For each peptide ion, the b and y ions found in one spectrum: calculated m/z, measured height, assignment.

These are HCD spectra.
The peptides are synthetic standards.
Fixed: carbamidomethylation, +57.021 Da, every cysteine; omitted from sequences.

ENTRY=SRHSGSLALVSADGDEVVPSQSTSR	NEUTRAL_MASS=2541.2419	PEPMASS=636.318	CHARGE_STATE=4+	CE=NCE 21
[363.19:2] "b7++"
[381.69:56] "y7++"
[398.71:8] "b8++"
[431.22:11] "y8++"
[450.23:2] "y4"
[455.25:12] "b9++"
[485.24:1] "b15+++"
[504.78:14] "b10++"
[528.25:5] "b16+++"
[548.30:5] "b11++"
[561.28:7] "b17+++"
[578.29:2] "y5"
[583.82:1] "b12++"
[594.30:3] "b18+++"
[641.33:4] "b13++"
[665.32:3] "y6"
[669.84:2] "b14++"
[727.36:10] "b15++"
[762.37:100] "y7"
[767.85:1] "y15++"
[791.88:63] "b16++"
[796.41:3] "b8"
[817.39:1] "y16++"
[841.41:78] "b17++"
[861.44:11] "y8"
[890.94:25] "b18++"
[909.49:3] "b9"
[960.51:2] "y9"
[1008.56:3] "b10"

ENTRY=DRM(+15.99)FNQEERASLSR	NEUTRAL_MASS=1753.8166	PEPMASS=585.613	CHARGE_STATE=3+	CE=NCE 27
[175.12:14] "y1"
[345.21:29] "y6++"
[409.73:100] "y7++"
[790.86:14] "b13++"
[937.38:14] "b7"

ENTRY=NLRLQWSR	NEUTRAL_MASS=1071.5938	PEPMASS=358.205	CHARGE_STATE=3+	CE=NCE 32
[175.12:55] "y1"
[228.13:2] "b2"
[262.15:100] "y2"
[384.24:9] "b3"
[423.24:43] "y6++"
[448.23:90] "y3"
[479.78:42] "y7++"
[497.32:7] "b4"
[576.29:16] "y4"
[625.38:2] "b5"
[689.37:24] "y5"

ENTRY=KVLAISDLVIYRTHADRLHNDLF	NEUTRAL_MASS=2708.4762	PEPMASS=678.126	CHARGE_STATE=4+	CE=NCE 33
[166.09:100] "y1"
[228.17:32] "b2"
[279.17:15] "y2"
[341.25:18] "b3"
[412.29:21] "b4"
[525.38:15] "b5"
[599.34:3] "b16+++"
[727.43:29] "b7"
[734.76:3] "b19+++"
[747.88:18] "y12++"
[766.74:6] "y19+++"
[790.42:6] "y20+++"
[811.11:26] "b21+++"
[829.41:12] "y13++"
[840.52:15] "b8"
[848.81:3] "b22+++"
[885.96:29] "y14++"
[914.48:9] "y7"
[935.49:21] "y15++"
[939.59:3] "b9"
[992.03:12] "y16++"
[1049.55:12] "y17++"
[1093.06:38] "y18++"
[1149.60:15] "y19++"
[1185.12:12] "y20++"

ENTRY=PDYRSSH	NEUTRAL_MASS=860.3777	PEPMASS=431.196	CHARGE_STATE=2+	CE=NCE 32
[156.08:81] "y1"
[213.09:26] "b2"
[243.11:4] "y2"
[325.16:80] "y5++"
[330.14:11] "y3"
[382.67:7] "y6++"
[486.24:7] "y4"
[619.28:4] "b5"
[649.31:64] "y5"
[706.32:14] "b6"
[764.33:100] "y6"

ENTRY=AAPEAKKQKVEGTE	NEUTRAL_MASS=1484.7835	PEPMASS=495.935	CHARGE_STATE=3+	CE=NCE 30
[143.08:20] "b2"
[148.06:23] "y1"
[249.11:3] "y2"
[435.17:2] "y4"
[559.31:11] "y10++"
[590.84:2] "b11++"
[623.84:13] "y11++"
[669.87:3] "b13++"
[672.36:100] "y12++"
[707.88:3] "y13++"
[918.49:3] "y8"